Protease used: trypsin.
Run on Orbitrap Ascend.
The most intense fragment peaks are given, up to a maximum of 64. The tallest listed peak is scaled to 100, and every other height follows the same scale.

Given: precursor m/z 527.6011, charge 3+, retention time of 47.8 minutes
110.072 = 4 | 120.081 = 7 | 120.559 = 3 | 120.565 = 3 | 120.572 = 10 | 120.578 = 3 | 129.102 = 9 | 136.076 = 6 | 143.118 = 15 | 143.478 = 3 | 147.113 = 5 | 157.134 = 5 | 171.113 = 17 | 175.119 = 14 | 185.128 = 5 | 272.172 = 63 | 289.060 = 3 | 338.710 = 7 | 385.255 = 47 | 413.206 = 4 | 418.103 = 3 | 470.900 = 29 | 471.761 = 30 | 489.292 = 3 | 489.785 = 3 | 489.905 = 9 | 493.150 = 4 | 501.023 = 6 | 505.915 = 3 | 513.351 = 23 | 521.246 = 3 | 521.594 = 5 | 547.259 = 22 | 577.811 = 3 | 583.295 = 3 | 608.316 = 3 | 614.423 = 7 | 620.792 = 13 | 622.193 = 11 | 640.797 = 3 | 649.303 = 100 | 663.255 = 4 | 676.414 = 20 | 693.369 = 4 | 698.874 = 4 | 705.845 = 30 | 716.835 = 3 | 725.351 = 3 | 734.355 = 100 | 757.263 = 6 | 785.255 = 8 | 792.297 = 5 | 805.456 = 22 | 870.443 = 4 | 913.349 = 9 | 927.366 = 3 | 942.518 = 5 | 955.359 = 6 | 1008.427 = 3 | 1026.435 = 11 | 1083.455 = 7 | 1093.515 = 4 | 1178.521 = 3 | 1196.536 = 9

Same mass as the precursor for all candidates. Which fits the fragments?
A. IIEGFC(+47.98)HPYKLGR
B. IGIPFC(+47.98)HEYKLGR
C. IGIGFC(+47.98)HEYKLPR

The answer is C, IGIGFC(+47.98)HEYKLPR.

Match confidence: fairly confident, 90%
Annotated peaks: imm. H = 110.07, imm. F = 120.08, imm. Y = 136.08, a2+ = 143.12, b2+ = 171.11, y1+ = 175.12, y2+ = 272.17, internal-C(+47.98)H = 289.06, y5++ = 338.71, y3+ = 385.26, internal-C(+47.98)HE = 418.10, y11+++ = 470.90, y7++ = 471.76, y12+++ = 489.91, internal-GFC(+47.98)H = 493.15, y4+ = 513.35, prec-H2O+++ = 521.59, y8++ = 547.26, y9++ = 620.79, y10-NH3++ = 640.80, y10++ = 649.30, y5+ = 676.41, y11++ = 705.85, y12-H2O++ = 725.35, y12++ = 734.36, y6+ = 805.46, y7+ = 942.52, y8+ = 1093.52, b10-H2O+ = 1178.52, b10+ = 1196.54